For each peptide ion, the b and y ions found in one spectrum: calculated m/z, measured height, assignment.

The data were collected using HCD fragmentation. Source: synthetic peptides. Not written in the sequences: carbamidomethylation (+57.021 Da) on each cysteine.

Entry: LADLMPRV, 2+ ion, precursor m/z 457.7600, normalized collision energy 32
118.086 50 y(1)
185.128 270 b(2)
300.155 280 b(3)
371.240 310 y(3)
502.281 330 y(4)
615.365 559 y(5)
730.392 999 y(6)
801.429 579 y(7)

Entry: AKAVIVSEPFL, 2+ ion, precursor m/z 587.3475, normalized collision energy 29
132.102 180 y(1)
200.139 60 b(2)
271.176 20 b(3)
279.170 180 y(2)
370.245 130 b(4)
376.223 999 y(3)
399.740 20 b(8)^2
448.266 60 b(9)^2
483.329 200 b(5)
505.266 40 y(4)
582.397 280 b(6)
592.298 30 y(5)
669.429 50 b(7)
691.366 40 y(6)
798.472 330 b(8)
804.450 20 y(7)
895.525 30 b(9)
1042.593 120 b(10)

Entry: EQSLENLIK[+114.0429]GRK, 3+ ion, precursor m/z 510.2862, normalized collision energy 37
147.113 130 y(1)
258.108 70 b(2)
301.690 120 y(4)^2
303.214 40 y(2)
345.140 20 b(3)
358.232 160 y(5)^2
360.235 500 y(3)
414.774 180 y(6)^2
471.796 260 y(7)^2
536.317 470 y(8)^2
592.859 160 y(9)^2
602.373 999 y(4)
636.375 320 y(10)^2
715.457 859 y(5)
828.541 260 y(6)
942.584 330 y(7)
1071.627 220 y(8)

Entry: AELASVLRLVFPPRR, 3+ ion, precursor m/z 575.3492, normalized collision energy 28
201.087 999 b(2)
525.326 333 y(4)
670.420 666 y(11)^2
705.938 999 y(12)^2
762.480 666 y(13)^2

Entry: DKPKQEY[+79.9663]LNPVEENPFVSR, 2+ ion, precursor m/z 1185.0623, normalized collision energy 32
175.119 60 y(1)
262.151 110 y(2)
361.219 20 y(3)
469.277 60 b(4)
508.288 30 y(4)
597.336 30 b(5)
605.341 210 y(5)
719.383 170 y(6)
726.378 70 b(6)
848.426 140 y(7)
950.927 30 y(15)^2
977.469 140 y(8)
1014.975 120 y(16)^2
1054.490 50 b(17)^2
1063.501 999 y(17)^2
1082.492 100 b(8)
1127.549 410 y(18)^2
1173.590 509 y(10)
1196.535 160 b(9)
1287.633 190 y(11)
1400.717 70 y(12)
1521.698 50 b(12)
1643.746 30 y(13)

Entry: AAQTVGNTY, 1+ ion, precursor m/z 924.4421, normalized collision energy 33
143.081 196 b(2)
182.081 36 y(1)
271.140 571 b(3)
372.188 999 b(4)
397.172 36 y(3)
471.256 143 b(5)
528.278 71 b(6)
553.262 89 y(5)
642.321 36 b(7)
654.309 54 y(6)
743.368 89 b(8)